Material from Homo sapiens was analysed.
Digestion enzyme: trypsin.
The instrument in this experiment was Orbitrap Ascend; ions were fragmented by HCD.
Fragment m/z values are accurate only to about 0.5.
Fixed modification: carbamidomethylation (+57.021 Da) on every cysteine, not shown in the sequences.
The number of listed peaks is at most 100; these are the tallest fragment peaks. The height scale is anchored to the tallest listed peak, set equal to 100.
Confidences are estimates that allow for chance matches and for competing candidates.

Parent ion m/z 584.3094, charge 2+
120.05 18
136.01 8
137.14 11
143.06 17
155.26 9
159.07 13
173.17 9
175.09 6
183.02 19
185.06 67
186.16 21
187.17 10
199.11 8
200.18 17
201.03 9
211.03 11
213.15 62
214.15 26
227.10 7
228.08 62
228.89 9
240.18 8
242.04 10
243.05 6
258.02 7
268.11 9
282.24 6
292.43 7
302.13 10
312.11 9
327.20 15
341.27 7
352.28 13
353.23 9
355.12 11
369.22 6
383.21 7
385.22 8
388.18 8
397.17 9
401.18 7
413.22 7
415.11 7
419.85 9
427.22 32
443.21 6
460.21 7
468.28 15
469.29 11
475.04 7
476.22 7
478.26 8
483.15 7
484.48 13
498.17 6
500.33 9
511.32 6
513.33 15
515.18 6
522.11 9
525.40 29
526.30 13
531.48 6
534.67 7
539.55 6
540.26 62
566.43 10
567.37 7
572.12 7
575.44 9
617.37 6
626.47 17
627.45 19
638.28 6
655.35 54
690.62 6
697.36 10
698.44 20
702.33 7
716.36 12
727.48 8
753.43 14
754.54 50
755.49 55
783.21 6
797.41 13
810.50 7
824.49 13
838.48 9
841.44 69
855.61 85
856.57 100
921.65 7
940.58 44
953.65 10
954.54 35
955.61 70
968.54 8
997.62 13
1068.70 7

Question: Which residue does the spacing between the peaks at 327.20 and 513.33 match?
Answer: Gap: 186.13 | Match: tryptophan (W) | Residue mass: 186.08

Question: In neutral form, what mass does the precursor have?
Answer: Neutral mass = 2 × (m/z − 1.00728) = 1166.604 Da.

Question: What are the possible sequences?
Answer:
- LNVWDIGGQR[Label:13C(6)15N(4)] [99%]

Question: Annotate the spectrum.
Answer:
* 185.06 = y1
* 427.22 = y4
* 540.26 = y5
* 655.35 = y6
* 841.44 = y7
* 940.58 = y8
* 228.08 = b2
* 327.20 = b3
* 513.33 = b4
* 855.61 = b8
* 352.28 = y3-18
* 638.28 = y6-17
* 824.49 = y7-17
* 211.03 = b2-17
* 838.48 = b8-17
* 200.18 = a2
* 575.44 = precursor-18(2+)
* 159.07 = Imm-W

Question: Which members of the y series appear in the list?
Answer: y1, y4, y5, y6, y7 and y8.

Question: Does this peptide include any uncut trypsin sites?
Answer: It has none.

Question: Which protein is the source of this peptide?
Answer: ADP-ribosylation factor-like protein 3 (ARL3, P36405), residues 63 to 72.

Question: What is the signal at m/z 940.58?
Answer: Peak m/z 940.58 -> y8: the last 8 residues (VWDIGGQR), charge 1+.